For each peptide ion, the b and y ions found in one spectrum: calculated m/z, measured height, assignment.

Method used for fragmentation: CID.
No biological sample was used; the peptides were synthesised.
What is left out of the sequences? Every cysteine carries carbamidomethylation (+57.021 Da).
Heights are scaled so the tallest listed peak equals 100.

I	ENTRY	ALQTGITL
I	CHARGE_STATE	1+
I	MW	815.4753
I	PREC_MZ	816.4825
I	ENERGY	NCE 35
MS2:
313.1870 3 = b3
414.2347 4 = b4
471.2562 13 = b5
504.3028 15 = y5
584.3402 100 = b6
632.3614 13 = y6
685.3879 49 = b7

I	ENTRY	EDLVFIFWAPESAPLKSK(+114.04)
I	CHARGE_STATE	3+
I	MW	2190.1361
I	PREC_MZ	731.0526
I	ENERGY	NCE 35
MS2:
245.0768 3 = b2
261.1557 1 = y1
343.7134 6 = y5++
348.1878 4 = y2
358.1609 7 = b3
457.2293 7 = b4
476.2827 23 = y3
535.7957 22 = y9++
571.3142 34 = y10++
589.3668 2 = y4
604.2977 5 = b5
664.3539 40 = y11++
686.4196 41 = y5
717.3818 16 = b6
737.8881 16 = y12++
757.4567 6 = y6
794.4301 44 = y13++
844.4887 6 = y7
864.4502 4 = b7
867.9643 100 = y14++
917.4985 37 = y15++
922.4851 8 = b16++
974.0406 17 = y16++
1031.5541 3 = y17++
1050.5295 5 = b8
1070.5841 23 = y9
1121.5667 3 = b9
1141.6212 5 = y10

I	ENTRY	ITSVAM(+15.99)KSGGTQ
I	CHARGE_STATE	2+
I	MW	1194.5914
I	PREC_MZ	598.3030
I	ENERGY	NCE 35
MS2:
215.1390 12 = b2
248.1241 5 = y2
302.1711 1 = b3
305.1456 3 = y3
362.1670 4 = y4
374.2071 2 = b7++
398.1869 19 = y8++
401.2395 9 = b4
417.7231 1 = b8++
446.2339 2 = b9++
447.7211 5 = y9++
449.1991 11 = y5
472.2766 10 = b5
474.7446 3 = b10++
491.2371 55 = y10++
525.2684 9 = b11++
541.7610 33 = y11++
577.2940 26 = y6
619.3120 8 = b6
724.3294 44 = y7
747.4069 16 = b7
795.3665 100 = y8
834.4390 16 = b8
891.4604 14 = b9
894.4349 17 = y9
948.4819 9 = b10
981.4670 46 = y10
1049.5295 48 = b11
1082.5146 2 = y11

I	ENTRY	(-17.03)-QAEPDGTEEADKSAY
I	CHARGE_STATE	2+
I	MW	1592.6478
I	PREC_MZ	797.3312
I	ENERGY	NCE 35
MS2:
253.1183 6 = y2
312.1190 8 = b3
340.1503 6 = y3
409.1718 2 = b4
456.7009 17 = y8++
468.2453 9 = y4
507.2247 17 = y9++
524.1987 4 = b5
535.7355 2 = y10++
581.2202 7 = b6
583.2722 11 = y5
593.2490 2 = y11++
627.7596 38 = b12++
641.7753 100 = y12++
654.3093 10 = y6
671.2757 42 = b13++
682.2679 14 = b7
706.7943 51 = b14++
741.8152 2 = y14++
783.3519 10 = y7
811.3104 4 = b8
912.3945 6 = y8
940.3530 6 = b9
1011.3901 11 = b10
1013.4422 3 = y9
1070.4636 4 = y10
1126.4171 14 = b11
1185.4906 2 = y11
1254.5121 15 = b12
1341.5441 19 = b13
1412.5812 35 = b14

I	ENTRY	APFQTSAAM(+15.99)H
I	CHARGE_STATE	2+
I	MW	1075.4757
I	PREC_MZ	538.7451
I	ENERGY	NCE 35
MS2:
156.0768 8 = y1
169.0972 7 = b2
303.1122 6 = y2
316.1656 12 = b3
317.1367 2 = y6++
374.1493 14 = y3
381.1660 3 = y7++
444.2242 26 = b4
445.1864 40 = y4
454.7002 23 = y8++
503.2266 100 = y9++
532.2184 31 = y5
545.2719 3 = b5
632.3038 4 = b6
633.2661 83 = y6
703.3409 5 = b7
761.3246 20 = y7
774.3781 5 = b8
908.3931 33 = y8
921.4135 16 = b9